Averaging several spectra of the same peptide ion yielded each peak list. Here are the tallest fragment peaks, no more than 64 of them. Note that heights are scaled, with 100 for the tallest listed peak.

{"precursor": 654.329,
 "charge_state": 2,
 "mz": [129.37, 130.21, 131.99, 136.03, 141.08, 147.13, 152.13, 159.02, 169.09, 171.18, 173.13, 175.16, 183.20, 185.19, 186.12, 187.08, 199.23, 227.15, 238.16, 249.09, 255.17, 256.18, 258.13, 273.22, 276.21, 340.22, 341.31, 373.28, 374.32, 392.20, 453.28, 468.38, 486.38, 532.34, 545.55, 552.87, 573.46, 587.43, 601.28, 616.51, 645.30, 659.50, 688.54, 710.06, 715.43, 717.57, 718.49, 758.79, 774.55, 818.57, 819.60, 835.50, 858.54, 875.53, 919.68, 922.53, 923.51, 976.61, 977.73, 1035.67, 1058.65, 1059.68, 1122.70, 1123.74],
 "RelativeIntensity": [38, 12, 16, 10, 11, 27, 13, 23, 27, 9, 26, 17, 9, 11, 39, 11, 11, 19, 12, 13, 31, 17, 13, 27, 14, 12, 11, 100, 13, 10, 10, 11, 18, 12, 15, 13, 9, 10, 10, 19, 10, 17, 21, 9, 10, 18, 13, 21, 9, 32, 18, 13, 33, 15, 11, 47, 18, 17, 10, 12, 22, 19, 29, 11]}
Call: GQSLSM[+15.9949]TTLPEK (99%)
Modifications: oxidation on M6
Matched intensity: 41%
Ions assigned:
y1: 147.13
b2-NH3: 169.09
b2: 186.12
b3-H2O: 255.17
b3: 273.22
y2: 276.21
y3: 373.28
y3 13C: 374.32
y4-H2O: 468.38
y4: 486.38
y5: 587.43
p-H2O(2+): 645.30
y6: 688.54
y7: 835.50
y8: 922.53
y8 13C: 923.51
y9: 1035.67
y10: 1122.70
y10 13C: 1123.74

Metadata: The sample originates from Zea mays. Fragmentation mode: HCD. Expect fragment mass errors of up to 0.5 m/z.